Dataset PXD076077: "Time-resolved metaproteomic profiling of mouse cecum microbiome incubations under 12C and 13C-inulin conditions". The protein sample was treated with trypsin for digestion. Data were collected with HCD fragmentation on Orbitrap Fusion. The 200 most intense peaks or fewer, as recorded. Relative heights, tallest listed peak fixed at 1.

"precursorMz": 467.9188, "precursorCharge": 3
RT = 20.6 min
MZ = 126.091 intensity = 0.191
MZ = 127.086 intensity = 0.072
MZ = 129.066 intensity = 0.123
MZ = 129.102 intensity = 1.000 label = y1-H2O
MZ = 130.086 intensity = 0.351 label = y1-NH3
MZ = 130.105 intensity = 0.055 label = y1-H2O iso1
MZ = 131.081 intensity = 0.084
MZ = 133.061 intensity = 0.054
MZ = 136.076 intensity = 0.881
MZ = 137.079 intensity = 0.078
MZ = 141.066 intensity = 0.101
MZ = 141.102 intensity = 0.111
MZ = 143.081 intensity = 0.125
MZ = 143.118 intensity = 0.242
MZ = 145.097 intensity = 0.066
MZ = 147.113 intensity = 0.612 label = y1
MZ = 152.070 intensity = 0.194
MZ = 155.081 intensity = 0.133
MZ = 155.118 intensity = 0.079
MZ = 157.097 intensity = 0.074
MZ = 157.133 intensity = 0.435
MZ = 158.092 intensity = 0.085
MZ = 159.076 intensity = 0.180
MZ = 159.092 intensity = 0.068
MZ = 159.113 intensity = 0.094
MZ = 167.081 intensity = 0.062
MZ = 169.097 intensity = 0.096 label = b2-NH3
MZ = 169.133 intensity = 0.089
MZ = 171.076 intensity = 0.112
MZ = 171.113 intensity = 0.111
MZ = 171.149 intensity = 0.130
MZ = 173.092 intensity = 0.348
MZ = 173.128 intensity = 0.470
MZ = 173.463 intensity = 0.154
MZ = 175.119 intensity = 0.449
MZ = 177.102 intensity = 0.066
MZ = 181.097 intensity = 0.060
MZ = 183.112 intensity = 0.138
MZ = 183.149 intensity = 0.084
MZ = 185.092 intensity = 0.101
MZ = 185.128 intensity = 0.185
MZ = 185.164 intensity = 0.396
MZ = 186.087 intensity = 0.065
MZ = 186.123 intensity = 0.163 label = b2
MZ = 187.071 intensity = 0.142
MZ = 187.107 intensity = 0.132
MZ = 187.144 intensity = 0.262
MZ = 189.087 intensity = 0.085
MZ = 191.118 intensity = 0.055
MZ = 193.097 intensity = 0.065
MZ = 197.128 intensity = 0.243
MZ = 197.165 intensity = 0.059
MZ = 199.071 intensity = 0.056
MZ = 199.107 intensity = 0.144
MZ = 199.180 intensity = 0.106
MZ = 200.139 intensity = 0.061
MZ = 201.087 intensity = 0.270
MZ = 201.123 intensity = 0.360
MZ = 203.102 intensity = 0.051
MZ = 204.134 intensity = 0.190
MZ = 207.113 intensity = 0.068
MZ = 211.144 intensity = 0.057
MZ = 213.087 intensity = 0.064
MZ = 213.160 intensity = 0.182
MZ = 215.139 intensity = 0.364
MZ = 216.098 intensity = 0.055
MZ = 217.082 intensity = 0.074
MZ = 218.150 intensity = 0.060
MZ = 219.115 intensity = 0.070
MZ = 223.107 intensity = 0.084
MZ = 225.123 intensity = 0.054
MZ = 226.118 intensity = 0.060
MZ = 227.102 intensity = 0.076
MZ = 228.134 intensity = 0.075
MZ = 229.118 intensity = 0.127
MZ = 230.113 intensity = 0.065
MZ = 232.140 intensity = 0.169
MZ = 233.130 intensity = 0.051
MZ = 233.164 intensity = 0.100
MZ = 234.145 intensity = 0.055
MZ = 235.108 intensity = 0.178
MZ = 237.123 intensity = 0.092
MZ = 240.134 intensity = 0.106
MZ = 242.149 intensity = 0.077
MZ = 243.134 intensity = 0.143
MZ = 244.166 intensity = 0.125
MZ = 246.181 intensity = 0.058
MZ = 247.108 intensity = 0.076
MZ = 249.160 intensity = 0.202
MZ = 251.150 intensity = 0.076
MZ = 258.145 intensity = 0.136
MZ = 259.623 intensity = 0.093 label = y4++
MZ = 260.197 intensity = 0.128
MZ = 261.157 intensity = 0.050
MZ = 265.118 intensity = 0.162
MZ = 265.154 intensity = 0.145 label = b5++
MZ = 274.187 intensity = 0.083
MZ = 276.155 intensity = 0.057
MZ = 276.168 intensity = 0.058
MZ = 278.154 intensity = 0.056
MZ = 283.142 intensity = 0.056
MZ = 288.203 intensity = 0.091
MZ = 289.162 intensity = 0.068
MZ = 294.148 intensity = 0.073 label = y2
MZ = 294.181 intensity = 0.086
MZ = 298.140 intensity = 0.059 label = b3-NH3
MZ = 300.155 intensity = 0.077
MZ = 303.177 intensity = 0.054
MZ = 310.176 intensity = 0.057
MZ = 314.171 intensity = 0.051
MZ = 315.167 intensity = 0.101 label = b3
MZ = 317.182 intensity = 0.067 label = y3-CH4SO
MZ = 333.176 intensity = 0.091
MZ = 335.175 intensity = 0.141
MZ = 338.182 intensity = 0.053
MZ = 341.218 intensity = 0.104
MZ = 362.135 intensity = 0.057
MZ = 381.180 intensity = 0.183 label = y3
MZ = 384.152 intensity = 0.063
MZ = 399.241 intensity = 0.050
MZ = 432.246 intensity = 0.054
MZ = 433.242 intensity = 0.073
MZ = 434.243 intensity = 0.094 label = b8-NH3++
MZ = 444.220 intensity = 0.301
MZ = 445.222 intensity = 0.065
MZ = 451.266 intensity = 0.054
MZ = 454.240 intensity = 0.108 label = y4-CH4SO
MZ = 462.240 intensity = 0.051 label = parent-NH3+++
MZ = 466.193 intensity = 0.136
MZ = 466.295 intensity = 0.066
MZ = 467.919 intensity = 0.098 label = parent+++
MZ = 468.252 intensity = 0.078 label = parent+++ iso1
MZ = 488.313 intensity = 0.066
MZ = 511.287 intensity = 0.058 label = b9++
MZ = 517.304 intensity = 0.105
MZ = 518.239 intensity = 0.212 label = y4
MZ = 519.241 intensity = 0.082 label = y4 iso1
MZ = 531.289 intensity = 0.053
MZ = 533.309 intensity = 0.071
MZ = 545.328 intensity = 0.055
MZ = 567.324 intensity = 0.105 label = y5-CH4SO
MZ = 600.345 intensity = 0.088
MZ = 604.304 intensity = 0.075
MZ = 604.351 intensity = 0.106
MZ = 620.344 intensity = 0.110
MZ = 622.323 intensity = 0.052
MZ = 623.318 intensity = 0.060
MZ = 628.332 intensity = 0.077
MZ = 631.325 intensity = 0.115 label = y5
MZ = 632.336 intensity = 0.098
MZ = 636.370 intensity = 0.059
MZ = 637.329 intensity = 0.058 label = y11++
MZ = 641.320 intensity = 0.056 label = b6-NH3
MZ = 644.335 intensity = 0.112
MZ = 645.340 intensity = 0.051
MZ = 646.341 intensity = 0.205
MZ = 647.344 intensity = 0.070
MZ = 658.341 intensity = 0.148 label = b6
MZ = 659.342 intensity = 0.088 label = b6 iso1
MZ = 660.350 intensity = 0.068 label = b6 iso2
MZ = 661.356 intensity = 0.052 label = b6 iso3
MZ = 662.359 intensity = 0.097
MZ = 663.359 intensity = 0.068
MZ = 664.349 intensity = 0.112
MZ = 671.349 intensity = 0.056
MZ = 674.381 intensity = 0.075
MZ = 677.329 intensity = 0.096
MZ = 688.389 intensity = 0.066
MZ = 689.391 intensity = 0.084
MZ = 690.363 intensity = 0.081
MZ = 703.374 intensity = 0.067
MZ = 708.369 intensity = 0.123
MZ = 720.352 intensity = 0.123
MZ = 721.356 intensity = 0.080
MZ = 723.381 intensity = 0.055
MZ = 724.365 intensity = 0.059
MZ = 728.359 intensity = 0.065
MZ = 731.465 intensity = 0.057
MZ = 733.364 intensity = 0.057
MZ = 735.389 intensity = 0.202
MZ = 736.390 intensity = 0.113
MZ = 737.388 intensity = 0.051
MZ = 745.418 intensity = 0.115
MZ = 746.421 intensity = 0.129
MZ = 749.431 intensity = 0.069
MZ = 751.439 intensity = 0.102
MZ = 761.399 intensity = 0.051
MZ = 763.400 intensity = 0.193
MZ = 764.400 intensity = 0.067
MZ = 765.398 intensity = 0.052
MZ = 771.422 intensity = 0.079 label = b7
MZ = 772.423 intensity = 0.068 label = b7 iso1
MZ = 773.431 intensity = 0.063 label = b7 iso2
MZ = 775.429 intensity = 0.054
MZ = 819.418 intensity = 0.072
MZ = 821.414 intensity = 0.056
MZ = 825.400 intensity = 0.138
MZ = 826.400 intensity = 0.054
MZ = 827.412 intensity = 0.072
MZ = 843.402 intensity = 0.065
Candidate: KGELTEILHSM(ox)K, good
PTMs: oxidation on M11 | Formula: C60H104N16O20S | Calculated mass: 1400.7334 Da | Share of listed intensity explained: 20% | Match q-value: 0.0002 | Residues the ladder does not order: L4-T5